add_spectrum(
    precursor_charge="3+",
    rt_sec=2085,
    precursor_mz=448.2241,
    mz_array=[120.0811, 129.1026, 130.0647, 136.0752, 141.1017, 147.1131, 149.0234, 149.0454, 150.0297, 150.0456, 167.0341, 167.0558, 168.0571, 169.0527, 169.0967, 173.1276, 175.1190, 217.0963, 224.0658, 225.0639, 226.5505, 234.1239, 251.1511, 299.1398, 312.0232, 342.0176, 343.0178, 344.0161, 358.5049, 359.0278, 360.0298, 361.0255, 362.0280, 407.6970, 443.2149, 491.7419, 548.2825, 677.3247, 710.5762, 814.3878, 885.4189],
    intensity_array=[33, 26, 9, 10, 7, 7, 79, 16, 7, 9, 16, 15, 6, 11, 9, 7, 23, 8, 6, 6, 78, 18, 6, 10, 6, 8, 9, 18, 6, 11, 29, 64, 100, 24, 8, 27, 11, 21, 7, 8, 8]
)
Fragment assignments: 120.0811 [F immonium], 175.1190 [y1], 234.1239 [a2], 407.6970 [y6++], 443.2149 [y7++], 491.7419 [y8++], 548.2825 [y4], 677.3247 [y5], 814.3878 [y6], 885.4189 [y7]
Interpretation: NFVPAHEMIER
P(correct): 99%
Modified residues: none; Theoretical neutral mass: 1341.6500 Da; Mass error: +0.4 ppm; Bond coverage: 6 of 10; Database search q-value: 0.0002; Precursor neutral mass: 1341.650 Da

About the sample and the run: Sample from Fomitopsis pinicola. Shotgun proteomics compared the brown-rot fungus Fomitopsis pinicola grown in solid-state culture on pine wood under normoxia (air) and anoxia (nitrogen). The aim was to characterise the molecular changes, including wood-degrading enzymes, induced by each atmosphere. Digested with trypsin. The experiment used Orbitrap Exploris 480 as its mass spectrometer.